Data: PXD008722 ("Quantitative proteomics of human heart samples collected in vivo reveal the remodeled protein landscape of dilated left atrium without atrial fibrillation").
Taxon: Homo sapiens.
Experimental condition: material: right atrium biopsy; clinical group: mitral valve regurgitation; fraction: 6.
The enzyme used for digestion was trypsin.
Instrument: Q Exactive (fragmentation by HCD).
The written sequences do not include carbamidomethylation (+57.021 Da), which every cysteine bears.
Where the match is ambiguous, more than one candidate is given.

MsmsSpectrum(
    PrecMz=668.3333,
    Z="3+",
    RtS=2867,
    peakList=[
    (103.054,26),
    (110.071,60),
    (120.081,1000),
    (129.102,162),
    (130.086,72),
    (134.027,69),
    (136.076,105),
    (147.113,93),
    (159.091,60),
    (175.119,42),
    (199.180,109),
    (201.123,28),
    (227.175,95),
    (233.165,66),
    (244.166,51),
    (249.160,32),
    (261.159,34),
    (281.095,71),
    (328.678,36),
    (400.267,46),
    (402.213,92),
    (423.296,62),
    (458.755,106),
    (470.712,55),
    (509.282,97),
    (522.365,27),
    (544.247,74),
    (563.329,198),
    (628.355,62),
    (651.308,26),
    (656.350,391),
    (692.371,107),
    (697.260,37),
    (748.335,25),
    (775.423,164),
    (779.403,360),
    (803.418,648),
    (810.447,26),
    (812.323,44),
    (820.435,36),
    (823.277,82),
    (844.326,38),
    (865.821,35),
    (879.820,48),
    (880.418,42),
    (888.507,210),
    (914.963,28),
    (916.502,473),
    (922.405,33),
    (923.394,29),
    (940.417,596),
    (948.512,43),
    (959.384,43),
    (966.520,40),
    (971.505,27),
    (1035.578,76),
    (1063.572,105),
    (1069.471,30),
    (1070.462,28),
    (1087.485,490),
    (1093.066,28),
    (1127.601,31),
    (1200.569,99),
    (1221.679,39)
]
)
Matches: unassigned